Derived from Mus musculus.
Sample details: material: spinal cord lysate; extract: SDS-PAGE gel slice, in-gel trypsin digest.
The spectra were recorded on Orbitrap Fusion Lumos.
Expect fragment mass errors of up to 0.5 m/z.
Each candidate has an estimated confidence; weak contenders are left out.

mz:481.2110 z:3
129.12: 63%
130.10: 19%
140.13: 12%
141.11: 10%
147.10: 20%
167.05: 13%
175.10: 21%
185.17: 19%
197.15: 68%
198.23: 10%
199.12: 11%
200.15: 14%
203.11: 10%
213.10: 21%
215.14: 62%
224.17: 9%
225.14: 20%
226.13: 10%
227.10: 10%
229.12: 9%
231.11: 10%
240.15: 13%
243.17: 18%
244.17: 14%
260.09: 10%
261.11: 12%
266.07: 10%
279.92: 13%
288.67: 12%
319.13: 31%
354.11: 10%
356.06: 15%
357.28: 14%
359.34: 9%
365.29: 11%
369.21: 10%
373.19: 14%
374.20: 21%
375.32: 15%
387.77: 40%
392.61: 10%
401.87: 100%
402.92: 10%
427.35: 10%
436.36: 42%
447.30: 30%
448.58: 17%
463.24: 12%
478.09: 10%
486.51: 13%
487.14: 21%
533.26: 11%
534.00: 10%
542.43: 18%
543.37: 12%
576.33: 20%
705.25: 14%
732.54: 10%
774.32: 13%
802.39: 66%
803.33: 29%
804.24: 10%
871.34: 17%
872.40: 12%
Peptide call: ELETPS(ph)EEKSGR, near certain
Modified residues: phosphorylation on S6 | Theoretical neutral mass: 1440.6134 Da | Share of listed intensity explained: 26% | Protein match: Brevican core protein (Bcan, Q61361) | Residues: 582-593 | Species: Mus musculus | Stretches of unproven order: E1-L2, E3-S6, S10-G11
Ions assigned: 175.10 = y1, 319.13 = y3, 447.30 = y4, 224.17 = y4(2+), 576.33 = y5, 243.17 = b2, 369.21 = b6(2+), 387.77 = y7-H3PO4(2+), 225.14 = b2-H2O, 215.14 = a2, 436.36 = y8-H3PO4(2+) or y7(2+), 448.58 = precursor-H3PO4(3+)